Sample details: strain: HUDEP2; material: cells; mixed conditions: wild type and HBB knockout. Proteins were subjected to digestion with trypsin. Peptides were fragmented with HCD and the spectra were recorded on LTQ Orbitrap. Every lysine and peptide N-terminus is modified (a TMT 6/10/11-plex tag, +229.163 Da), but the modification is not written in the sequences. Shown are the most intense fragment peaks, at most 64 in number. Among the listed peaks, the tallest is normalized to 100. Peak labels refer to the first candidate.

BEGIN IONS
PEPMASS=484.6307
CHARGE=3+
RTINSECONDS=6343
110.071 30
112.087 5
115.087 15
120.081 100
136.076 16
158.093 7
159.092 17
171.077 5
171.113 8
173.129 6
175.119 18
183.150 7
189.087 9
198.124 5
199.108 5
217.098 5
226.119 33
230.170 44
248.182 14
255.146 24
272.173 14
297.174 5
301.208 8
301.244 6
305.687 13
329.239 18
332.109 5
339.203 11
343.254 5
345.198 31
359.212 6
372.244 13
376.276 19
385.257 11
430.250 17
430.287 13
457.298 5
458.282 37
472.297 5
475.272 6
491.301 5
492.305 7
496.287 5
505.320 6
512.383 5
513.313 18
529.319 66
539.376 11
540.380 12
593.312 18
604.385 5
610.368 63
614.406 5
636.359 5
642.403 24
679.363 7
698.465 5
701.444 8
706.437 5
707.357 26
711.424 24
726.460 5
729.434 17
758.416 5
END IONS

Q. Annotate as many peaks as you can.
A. y1 = 175.119; y2 = 272.173; y3 = 385.257; y4 = 513.313; y5 = 610.368; y5++ = 305.687; b1 = 345.198; b2 = 458.282; b3 = 529.319; b4 = 642.403; b5 = 729.434; y1-NH3 = 158.093; y2-NH3 = 255.146; y4-NH3 = 496.287; y5-NH3++ = 297.174; b5-H2O = 711.424; a2 = 430.287; a4 = 614.406; a5 = 701.444; int(PQ-CO) = 198.124; int(PQ) = 226.119; int(LPQ) = 339.203; immonium R-NH3 = 112.087; intact tag = 230.170

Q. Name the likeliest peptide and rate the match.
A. {"DIALSLPQLPR": "confident"}